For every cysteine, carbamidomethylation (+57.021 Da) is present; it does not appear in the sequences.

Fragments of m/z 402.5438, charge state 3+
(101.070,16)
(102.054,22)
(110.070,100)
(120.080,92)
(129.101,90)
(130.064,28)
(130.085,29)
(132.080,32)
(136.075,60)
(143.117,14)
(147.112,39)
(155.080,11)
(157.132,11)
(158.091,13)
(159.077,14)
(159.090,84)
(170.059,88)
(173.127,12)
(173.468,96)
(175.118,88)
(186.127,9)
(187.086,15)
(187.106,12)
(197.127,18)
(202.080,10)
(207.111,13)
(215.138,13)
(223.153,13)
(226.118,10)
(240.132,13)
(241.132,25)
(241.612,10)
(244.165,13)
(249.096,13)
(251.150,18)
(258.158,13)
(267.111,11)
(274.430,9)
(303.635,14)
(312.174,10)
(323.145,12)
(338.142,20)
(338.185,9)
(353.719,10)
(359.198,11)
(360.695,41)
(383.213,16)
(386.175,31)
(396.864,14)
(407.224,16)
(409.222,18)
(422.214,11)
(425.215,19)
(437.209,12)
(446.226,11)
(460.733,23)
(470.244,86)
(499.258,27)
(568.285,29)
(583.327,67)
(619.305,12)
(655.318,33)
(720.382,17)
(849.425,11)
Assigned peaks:
mz,ion
175.118,y1
312.174,y2
383.213,y3
470.244,y4
583.327,y5
720.382,y6
360.695,y6^2+
849.425,y7
425.215,y7^2+
460.733,y8^2+
158.091,y1-17
258.158,a2
396.864,precursor-17^3+
338.142,internal AEH
437.209,internal VAEH
102.054,immonium E
110.070,immonium H
159.090,immonium W
Assignment: WVAEHLSAHR 0.99
PTMs: none
Calculated mass: 1204.6101 Da
Error: -0.5 ppm
Matched intensity: 37%
Precursor neutral mass: 1204.610 Da
Order not shown by the fragments: W1-V2

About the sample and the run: The sample originates from Labeo rohita. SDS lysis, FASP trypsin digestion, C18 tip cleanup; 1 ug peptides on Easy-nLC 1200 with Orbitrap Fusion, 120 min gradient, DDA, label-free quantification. Sample conditions: material: intestine tissue; treatment: vehicle (PBS injection); time: 48 hours post infection. Enzyme used for proteolysis: trypsin. Instrument used: Orbitrap Fusion. Fragmentation used: HCD.